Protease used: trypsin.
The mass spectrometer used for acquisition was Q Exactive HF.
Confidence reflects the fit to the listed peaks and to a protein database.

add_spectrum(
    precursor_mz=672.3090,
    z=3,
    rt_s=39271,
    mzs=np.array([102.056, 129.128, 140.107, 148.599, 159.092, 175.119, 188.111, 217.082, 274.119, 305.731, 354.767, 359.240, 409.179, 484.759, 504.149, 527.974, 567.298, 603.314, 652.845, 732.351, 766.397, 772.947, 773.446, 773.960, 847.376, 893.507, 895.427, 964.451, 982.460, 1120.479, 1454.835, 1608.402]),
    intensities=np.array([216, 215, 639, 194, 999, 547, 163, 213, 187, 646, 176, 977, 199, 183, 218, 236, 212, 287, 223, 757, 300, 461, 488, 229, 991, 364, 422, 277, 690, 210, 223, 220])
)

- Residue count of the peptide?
  Its length is 16 residues.

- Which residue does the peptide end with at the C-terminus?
  The residue is arginine (R).

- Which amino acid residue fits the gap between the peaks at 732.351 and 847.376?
  The distance between the peaks is 115.025, which fits the residue mass of aspartate (D), 115.027.

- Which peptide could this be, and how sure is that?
  1. APRPQSEESWDEEDK(prop)R | good

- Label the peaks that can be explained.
  102.056: imm(E); 159.092: imm(W); 175.119: y1; 217.082: int(SE); 274.119: int(SW); 359.240: y2; 603.314: y4; 732.351: y5; 847.376: y6; 895.427: b8; 964.451: b9-H2O; 982.460: b9; 1120.479: y8

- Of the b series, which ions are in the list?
  b8 and b9.